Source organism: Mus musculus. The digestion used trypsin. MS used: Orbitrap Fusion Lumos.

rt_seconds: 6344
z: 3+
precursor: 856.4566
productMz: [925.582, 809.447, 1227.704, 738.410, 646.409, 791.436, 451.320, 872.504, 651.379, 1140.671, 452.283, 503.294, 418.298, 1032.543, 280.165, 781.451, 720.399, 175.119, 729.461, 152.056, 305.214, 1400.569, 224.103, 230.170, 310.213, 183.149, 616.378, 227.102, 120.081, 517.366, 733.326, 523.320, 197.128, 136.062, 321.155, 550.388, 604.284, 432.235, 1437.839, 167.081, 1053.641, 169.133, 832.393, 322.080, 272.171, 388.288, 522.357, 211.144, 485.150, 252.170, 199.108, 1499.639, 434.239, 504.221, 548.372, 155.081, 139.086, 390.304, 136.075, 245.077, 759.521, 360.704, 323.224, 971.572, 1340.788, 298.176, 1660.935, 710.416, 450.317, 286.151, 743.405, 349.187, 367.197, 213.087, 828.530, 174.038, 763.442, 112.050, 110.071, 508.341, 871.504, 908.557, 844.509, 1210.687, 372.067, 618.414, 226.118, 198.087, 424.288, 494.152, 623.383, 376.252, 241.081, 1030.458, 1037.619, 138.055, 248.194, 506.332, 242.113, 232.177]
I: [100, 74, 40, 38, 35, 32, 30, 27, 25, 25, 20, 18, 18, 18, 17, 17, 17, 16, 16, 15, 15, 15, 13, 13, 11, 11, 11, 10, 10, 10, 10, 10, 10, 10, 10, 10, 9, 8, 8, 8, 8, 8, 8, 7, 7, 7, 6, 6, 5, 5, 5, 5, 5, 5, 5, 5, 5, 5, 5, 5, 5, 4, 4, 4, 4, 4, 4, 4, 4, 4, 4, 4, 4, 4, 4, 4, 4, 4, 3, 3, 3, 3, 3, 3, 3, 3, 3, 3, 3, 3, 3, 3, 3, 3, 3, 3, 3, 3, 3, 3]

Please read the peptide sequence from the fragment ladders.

The precursor at m/z 856.4566, charge 3+, has a neutral mass of 2566.348 Da.

From a start of water plus a proton (19.018), the y ions read from the C-terminal end:
y1 175.119: +156.101 = R
y? 503.294: +328.175 = a stretch of undetermined residues
y? 616.378: +113.084 = L/I
y? 729.461: +113.083 = L/I
y? 828.530: +99.069 = V
y? 925.582: +97.052 = P
y? 1053.641: +128.059 = Q
y? 1140.671: +87.030 = S
y? 1227.704: +87.033 = S
y? 1340.788: +113.084 = L/I
y? 1437.839: +97.051 = P
The whole peptide (MH+) lies 1129.52 above the last y ion, matching a stretch of undetermined residues

Here is the b series, read from the N-terminus and starting from a proton (1.007):
b1 452.283: +451.276 = F with the terminal +304.21
b2 523.320: +71.037 = A
b3 651.379: +128.059 = Q
b4 738.410: +87.031 = S
b5 809.447: +71.037 = A

Given the precursor mass, the b ion at 809.447 and the y ion at 1437.839 break bonds that are 321.08 apart: a stretch of undetermined residues

That gives [TMTpro]-FAQSA[321.08 Da]PLSSQPVLL[328.175 Da]R; these steps do not settle the rest. Any L could be I.

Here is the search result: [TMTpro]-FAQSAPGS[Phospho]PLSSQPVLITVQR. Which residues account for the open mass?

- PGS[Phospho]: calculated 321.073, observed 321.08
- TVQ: calculated 328.175, observed 328.175
Calculated mass 2566.348 Da; observed 2566.348 Da.

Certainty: 0.99
Peak assignments:
mz,ion
120.081,Imm-F
155.081,PG internal
169.133,PV-CO internal
175.119,y1
183.149,PL-CO internal
197.128,PV internal
211.144,PL internal
226.118,QP internal
280.165,PLS-H2O internal
286.151,y2-NH3
298.176,PLS internal
305.214,intact tag
310.213,PVL internal
322.080,PGS[Phospho] internal
424.288,a1
452.283,b1
503.294,y4
523.320,b2
616.378,y5
623.383,a3
651.379,b3
710.416,y13-H2O²⁺
720.399,b4-H2O
729.461,y6
738.410,b4
781.451,a5
791.436,b5-H2O
809.447,b5
828.530,y7
908.557,y8-NH3
925.582,y8
1032.543,b8-H3PO4
1053.641,y9
1140.671,y10
1210.687,y11-NH3
1227.704,y11
1340.788,y12
1437.839,y13
1660.935,y16-H3PO4